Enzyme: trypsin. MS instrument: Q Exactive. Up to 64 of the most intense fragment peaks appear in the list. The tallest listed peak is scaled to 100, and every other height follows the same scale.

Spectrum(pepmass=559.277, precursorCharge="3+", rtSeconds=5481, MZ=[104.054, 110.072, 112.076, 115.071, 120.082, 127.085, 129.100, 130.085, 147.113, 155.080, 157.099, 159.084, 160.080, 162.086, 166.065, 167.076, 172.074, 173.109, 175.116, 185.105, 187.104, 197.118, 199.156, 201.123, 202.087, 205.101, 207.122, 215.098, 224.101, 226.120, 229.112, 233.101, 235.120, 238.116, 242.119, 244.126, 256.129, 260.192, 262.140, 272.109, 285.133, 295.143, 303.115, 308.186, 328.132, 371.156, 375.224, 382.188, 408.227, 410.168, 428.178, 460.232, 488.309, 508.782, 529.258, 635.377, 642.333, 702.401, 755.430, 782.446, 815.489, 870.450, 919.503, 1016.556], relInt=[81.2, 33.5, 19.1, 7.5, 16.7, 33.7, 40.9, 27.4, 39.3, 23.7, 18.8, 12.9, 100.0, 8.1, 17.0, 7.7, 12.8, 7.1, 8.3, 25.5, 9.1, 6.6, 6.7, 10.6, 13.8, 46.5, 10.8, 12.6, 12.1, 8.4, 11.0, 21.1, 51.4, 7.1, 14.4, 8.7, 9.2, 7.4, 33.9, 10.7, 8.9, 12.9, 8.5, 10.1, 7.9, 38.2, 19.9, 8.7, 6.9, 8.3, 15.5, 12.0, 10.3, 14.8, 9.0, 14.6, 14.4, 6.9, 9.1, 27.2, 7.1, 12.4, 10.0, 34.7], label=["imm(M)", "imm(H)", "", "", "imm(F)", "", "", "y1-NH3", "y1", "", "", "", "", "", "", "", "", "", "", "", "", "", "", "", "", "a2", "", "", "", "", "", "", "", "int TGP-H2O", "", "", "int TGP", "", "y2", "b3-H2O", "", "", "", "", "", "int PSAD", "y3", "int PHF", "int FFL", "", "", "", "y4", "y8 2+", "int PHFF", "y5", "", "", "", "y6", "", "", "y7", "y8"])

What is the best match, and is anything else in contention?
MTGPSADPHFFLLDK
Match confidence: 0.99